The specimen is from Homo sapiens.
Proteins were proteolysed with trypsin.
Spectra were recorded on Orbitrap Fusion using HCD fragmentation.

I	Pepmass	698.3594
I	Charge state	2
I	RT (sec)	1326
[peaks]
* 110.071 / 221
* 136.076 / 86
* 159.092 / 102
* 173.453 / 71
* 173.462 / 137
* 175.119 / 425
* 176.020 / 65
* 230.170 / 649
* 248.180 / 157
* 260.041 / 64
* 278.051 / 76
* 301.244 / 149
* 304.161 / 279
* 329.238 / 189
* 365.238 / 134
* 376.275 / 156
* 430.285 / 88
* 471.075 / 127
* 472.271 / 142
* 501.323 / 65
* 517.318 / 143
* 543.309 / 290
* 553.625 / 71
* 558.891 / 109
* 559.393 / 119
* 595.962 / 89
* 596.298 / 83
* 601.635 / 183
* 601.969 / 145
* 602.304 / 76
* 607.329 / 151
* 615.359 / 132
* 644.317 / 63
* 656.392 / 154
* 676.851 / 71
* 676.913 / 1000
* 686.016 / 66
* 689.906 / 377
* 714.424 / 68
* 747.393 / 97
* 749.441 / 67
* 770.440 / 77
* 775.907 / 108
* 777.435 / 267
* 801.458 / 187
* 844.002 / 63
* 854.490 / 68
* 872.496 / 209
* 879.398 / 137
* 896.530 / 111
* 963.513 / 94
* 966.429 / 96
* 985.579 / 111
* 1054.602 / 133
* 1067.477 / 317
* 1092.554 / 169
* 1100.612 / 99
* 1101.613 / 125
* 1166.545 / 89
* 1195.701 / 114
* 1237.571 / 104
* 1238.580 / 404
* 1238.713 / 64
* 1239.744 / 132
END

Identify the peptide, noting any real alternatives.
* (tmt)-VTSPYWEER (confidence 99%)

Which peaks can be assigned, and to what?
175.119 y1 +R, 304.161 y2 +E, 879.398 y6, 966.429 y7 +S, 1067.477 y8 +T, 329.238 b1 +(tmt)-V, 430.285 b2 +T, 517.318 b3 +S, 777.435 b5 +PY, 963.513 b6 +W, 1092.554 b7 +E, 301.244 a1, 749.441 a5, 136.076 immonium Y, 159.092 immonium W, 230.170 tag ion

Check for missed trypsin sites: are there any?
Zero.

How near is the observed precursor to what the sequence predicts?
+0.7 ppm, based on a calculated m/z of 698.3589.

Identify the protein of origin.
Ubiquitin carboxyl-terminal hydrolase CYLD (CYLD, Q9NQC7), residues 11 to 19.